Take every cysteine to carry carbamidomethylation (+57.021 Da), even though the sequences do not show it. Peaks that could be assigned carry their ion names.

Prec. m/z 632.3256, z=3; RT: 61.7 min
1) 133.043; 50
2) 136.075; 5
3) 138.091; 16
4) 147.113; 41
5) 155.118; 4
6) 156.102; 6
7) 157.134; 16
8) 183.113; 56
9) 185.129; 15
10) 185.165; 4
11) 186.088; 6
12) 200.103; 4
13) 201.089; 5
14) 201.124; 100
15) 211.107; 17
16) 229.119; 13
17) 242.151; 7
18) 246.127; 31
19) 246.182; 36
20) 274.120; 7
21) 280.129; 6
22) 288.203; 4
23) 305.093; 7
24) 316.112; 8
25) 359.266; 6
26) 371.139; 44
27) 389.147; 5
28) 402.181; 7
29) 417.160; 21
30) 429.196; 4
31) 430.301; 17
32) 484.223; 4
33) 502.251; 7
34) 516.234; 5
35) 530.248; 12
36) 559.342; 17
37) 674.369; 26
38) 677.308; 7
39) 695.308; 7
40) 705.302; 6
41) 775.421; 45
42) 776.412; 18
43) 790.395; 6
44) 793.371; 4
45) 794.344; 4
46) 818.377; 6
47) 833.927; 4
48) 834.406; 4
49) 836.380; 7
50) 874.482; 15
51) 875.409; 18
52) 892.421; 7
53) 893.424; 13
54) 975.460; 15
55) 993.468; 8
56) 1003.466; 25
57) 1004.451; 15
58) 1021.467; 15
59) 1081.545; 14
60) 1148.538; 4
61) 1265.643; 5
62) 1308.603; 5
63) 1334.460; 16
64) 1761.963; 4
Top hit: unassigned
Precursor neutral mass: 1893.955 Da

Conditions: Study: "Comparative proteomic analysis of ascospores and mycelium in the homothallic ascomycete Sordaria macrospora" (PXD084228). organism=Sordaria macrospora. Conditions of this sample: genotype: wild type; medium: SWG medium. The enzyme used for digestion was trypsin. Instrument used: Q Exactive HF. Fragmentation used: HCD.